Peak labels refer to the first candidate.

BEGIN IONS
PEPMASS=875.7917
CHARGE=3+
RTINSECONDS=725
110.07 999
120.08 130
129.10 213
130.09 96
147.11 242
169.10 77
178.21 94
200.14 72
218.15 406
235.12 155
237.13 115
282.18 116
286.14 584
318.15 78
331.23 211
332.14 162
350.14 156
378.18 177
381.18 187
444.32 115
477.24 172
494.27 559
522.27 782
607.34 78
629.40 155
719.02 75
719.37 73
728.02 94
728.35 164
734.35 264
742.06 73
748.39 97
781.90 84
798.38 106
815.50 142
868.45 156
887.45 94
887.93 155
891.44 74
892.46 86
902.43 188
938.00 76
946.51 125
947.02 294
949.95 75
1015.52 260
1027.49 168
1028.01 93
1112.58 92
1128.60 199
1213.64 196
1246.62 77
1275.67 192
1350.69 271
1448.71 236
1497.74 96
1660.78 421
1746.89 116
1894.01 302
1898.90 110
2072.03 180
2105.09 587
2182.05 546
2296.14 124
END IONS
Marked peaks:
ion	m/z
y1+	147.11
y2+	218.15
y3+	331.23
y4+	444.32
y6+	629.40
y8+	815.50
y10+	1112.58
y11+	1213.64
y12+	1350.69
y17++	946.51
b3+	286.14
b5+	522.27
b7+	734.35
b9+	902.43
b10+	1015.52
b11+	1128.60
b12+	1275.67
b19++	1027.49
b20+	2182.05
y1-H2O+	129.10
y1-NH3+	130.09
y2-H2O+	200.14
y17-NH3++	938.00
b14-H2O++	748.39
PA internal	169.10
HP internal	235.12
VH internal	237.13
PAI internal	282.18
HPD internal	350.14
PDPA internal	381.18
PDPAIL internal	607.34
immonium H	110.07
immonium F	120.08
Match: DGLVHPDPAILFHTC(+57.02)HSVGQIIAK (prob. 99%)
PTMs: carbamidomethylation on C15
Precursor mass error: -0.0 ppm
Share of listed intensity explained: 60%
Bond coverage: 16 of 23
Stretches of unproven order: D1-L3, V4-H5, P6-D7, P8-A9, C15-H16, S17-V18

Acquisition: The study provides deep proteomes of cell line models used in SARS-CoV-2 research (Calu-3, Caco-2, ACE2-transfected A549, Vero E6) and follows proteome changes upon SARS-CoV-2 infection of Vero E6 cells. It also builds spectral libraries for DIA and PRM assays of viral proteins. Sample details: material: cells. Cleaved with trypsin. Data were collected on Orbitrap Fusion Lumos.